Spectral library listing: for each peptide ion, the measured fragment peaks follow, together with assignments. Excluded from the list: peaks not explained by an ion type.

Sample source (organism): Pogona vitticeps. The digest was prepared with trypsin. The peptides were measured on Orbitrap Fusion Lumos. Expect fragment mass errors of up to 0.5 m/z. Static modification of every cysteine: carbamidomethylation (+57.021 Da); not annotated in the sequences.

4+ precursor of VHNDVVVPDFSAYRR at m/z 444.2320
175.17: 0.023 y1
237.17: 0.046 b2
338.00: 0.125 y8^3
400.38: 0.297 y6^2
457.90: 0.121 y7^2
466.21: 0.115 b4
506.52: 1.000 y8^2
537.28: 0.058 a5
555.94: 0.106 y9^2
565.30: 0.254 b5 or y4
635.32: 0.042 y5-NH3
636.40: 0.018 y5-NH3 iso1
664.37: 0.292 b6
763.46: 0.016 b7
782.41: 0.030 y6-NH3
897.47: 0.038 y7-NH3
914.52: 0.015 y7
1011.55: 0.012 y8
Conf.: 99%

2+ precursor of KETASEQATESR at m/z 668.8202
175.19: 0.025 y1
240.13: 0.144 b2-H2O
258.19: 0.081 b2
262.23: 0.106 y2
341.26: 0.021 b3-H2O
359.13: 0.053 b3
391.23: 0.025 y3
430.22: 0.064 b4
431.07: 0.013 b4 iso1
492.30: 0.056 y4
499.32: 0.025 b5-H2O
517.28: 0.025 b5
563.28: 0.094 y5
628.43: 0.028 b6-H2O
646.54: 0.072 b6
647.41: 0.016 b6 iso1
660.15: 0.473 precursor-H2O^2
674.36: 0.023 y6-NH3
691.40: 0.143 y6
774.38: 0.024 b7
820.44: 0.167 y7
845.47: 0.020 b8
889.52: 0.020 y8-H2O
907.43: 0.382 y8
946.49: 0.021 b9
978.50: 0.317 y9
1057.57: 0.021 b10-H2O
1061.55: 0.072 y10-H2O
1075.53: 0.099 b10
1079.52: 1.000 y10
1162.57: 0.017 b11
1190.57: 0.115 y11-H2O
1208.58: 0.673 y11
Conf.: 99%

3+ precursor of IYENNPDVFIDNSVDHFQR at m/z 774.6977
249.31: 0.300 a2
277.28: 0.144 b2
587.47: 0.234 y4
616.15: 0.131 y10^2
634.42: 0.115 b5
689.67: 0.271 y11^2
702.44: 0.226 y5
768.75: 0.176 precursor-H2O^3
796.27: 0.121 y13^2
801.51: 0.193 y6
845.22: 1.000 y14^2
888.47: 0.243 y7
901.84: 0.135 y15^2
959.35: 0.274 y16^2
984.54: 0.117 y8-H2O
1002.50: 0.351 y8
1023.75: 0.338 y17^2
1117.59: 0.577 y9
1230.63: 0.428 y10
1377.66: 0.595 y11
1476.71: 0.146 y12
1688.82: 0.158 y14
Conf.: 99%